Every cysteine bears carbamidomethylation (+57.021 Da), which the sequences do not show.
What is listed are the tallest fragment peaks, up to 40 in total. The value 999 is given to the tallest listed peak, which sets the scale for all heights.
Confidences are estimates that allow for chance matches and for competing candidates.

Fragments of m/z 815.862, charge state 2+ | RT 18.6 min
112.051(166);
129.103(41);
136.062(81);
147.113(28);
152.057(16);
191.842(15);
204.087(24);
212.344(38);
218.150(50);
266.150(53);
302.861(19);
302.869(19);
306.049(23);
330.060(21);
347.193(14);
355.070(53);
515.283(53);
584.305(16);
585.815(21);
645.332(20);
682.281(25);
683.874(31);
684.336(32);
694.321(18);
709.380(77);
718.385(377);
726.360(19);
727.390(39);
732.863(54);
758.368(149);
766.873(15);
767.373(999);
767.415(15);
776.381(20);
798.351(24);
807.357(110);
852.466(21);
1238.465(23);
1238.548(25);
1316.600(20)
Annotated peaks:
147.113,y(1)
218.150,y(2)
347.193,y(3)
515.283,y(5)
682.281,y(6)
129.103,y(1)-H2O
584.305,y(6)-H3PO4
266.150,b(3)-H3PO4
766.873,prec-H3PO4^2+
Putative peptide: S[Phospho]PVKEEAKS[Phospho]PAEAK (fairly confident, 90%)
Molecular formula: C63H109N17O29P2 | Monoisotopic mass: 1629.7052 Da | Intensity explained: 10% | Backbone bonds with an ion: 5 of 13 | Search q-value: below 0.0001

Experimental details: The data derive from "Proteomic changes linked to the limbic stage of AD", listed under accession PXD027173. The sample was taken from Homo sapiens. Cryostat sections lysed in SDS/DTT, alkylated, ethanol precipitated; lysines chemically acetylated with NAS-d3 for global/acetylome, or Fe(III)-IMAC phosphopeptide enrichment; tryptic digestion; nanoLC C18 on Q Exactive HF-X, top20 or top15 DDA. Experimental condition: material: brain tissue, entorhinal cortex; clinical group: Alzheimer's disease (Braak stage III-IV); extract: Fe(III)-IMAC phosphopeptide enrichment. The peptides come from proteins digested with trypsin. Fragmentation used: HCD.